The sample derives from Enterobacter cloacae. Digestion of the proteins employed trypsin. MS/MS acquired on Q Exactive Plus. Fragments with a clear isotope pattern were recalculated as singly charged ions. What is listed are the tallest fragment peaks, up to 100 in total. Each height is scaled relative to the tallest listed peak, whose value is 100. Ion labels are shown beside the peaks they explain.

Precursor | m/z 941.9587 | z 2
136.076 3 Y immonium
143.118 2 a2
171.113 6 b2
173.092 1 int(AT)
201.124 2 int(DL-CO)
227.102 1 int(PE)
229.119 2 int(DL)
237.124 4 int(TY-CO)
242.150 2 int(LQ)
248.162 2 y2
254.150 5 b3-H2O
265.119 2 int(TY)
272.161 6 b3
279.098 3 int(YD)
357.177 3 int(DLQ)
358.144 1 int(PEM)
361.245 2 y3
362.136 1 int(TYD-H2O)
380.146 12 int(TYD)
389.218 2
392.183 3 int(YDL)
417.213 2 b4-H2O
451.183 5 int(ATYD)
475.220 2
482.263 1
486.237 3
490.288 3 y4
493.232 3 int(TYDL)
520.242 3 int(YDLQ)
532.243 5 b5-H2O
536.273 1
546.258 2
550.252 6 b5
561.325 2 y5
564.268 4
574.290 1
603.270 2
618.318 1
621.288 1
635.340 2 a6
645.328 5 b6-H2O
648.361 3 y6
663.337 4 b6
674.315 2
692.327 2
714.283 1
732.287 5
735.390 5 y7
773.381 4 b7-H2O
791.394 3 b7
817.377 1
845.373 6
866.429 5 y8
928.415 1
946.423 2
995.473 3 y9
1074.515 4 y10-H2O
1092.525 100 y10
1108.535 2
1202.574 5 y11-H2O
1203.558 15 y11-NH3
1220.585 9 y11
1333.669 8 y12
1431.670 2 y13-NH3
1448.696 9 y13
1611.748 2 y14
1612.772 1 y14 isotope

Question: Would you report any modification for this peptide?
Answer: No, nothing to report.

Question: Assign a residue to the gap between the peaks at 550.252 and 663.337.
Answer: For a gap of 113.085, the match is leucine or isoleucine (L/I), with residue mass 113.084.

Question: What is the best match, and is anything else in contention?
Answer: VATYDLQPEMSSAELTK 99%